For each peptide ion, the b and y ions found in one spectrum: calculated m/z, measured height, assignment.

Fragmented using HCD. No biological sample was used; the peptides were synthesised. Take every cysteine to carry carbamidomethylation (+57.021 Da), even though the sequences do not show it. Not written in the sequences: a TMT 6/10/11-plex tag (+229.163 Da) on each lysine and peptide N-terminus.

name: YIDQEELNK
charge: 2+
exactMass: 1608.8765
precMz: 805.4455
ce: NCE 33
mz_values: [376.276, 393.234, 490.319, 506.318, 603.403, 609.332, 621.345, 732.445, 749.403, 861.488, 878.446, 989.547, 1007.488, 1104.573, 1120.572, 1217.657, 1234.615]
intensity_values: [24, 49, 20, 29, 22, 2, 100, 19, 14, 13, 16, 49, 19, 33, 13, 23, 8]
assignment: ["y(1)", "b(1)", "y(2)", "b(2)", "y(3)", "y(8)(2+)", "b(3)", "y(4)", "b(4)", "y(5)", "b(5)", "y(6)", "b(6)", "y(7)", "b(7)", "y(8)", "b(8)"]

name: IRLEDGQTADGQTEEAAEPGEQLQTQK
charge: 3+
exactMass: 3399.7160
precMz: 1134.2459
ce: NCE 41
mz_values: [250.181, 343.254, 371.245, 376.276, 428.758, 457.269, 499.355, 504.334, 521.298, 571.822, 605.382, 607.341, 612.439, 629.354, 664.854, 693.365, 693.875, 733.441, 741.482, 757.394, 807.918, 846.525, 856.509, 872.439, 913.530, 936.960, 972.479, 974.583, 1041.589, 1103.626, 1142.637, 1160.647, 1213.674, 1257.700, 1328.701, 1385.722, 1386.743]
intensity_values: [2, 12, 7, 73, 37, 4, 11, 47, 17, 16, 80, 14, 4, 7, 100, 21, 7, 49, 14, 29, 12, 28, 76, 21, 7, 17, 6, 9, 8, 4, 5, 6, 6, 28, 22, 5, 5]
assignment: ["b(2)(2+)", "b(1)", "b(4)(2+)", "y(1)", "b(5)(2+)", "b(6)(2+)", "b(2)", "y(2)", "b(7)(2+)", "b(8)(2+)", "y(3)", "b(9)(2+)", "b(3)", "y(9)(2+)", "b(10)(2+)", "b(11)(2+)", "y(10)(2+)", "y(4)", "b(4)", "b(12)(2+)", "b(13)(2+)", "y(5)", "b(5)", "b(14)(2+)", "b(6)", "b(15)(2+)", "b(16)(2+)", "y(6)", "b(7)", "y(7)", "b(8)", "y(8)", "b(9)", "y(9)", "b(10)", "b(11)", "y(10)"]

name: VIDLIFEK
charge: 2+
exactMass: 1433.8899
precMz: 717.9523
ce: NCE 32
mz_values: [329.239, 376.276, 442.323, 505.318, 557.350, 652.387, 670.434, 765.471, 783.518, 878.555, 930.586, 993.582, 1059.629, 1106.666]
intensity_values: [60, 45, 31, 21, 100, 59, 40, 32, 43, 62, 12, 26, 17, 39]
assignment: ["b(1)", "y(1)", "b(2)", "y(2)", "b(3)", "y(3)", "b(4)", "y(4)", "b(5)", "y(5)", "b(6)", "y(6)", "b(7)", "y(7)"]

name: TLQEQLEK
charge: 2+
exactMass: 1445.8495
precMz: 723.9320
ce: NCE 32
mz_values: [331.218, 376.276, 444.302, 505.318, 572.361, 618.402, 701.403, 746.461, 829.462, 875.504, 942.546, 1003.562, 1071.588, 1116.646]
intensity_values: [80, 100, 60, 60, 60, 40, 60, 60, 40, 40, 40, 40, 40, 40]
assignment: ["b(1)", "y(1)", "b(2)", "y(2)", "b(3)", "y(3)", "b(4)", "y(4)", "b(5)", "y(5)", "b(6)", "y(6)", "b(7)", "y(7)"]

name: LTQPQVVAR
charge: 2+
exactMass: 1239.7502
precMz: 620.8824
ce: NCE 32
mz_values: [175.119, 246.156, 286.679, 343.254, 345.224, 399.235, 444.302, 572.352, 669.404, 797.463, 896.540, 898.510, 995.609, 1066.646]
intensity_values: [42, 3, 3, 37, 4, 22, 24, 84, 53, 64, 38, 100, 25, 25]
assignment: ["y(1)", "y(2)", "y(5)(2+)", "b(1)", "y(3)", "y(7)(2+)", "b(2)", "y(5)", "y(6)", "y(7)", "b(6)", "y(8)", "b(7)", "b(8)"]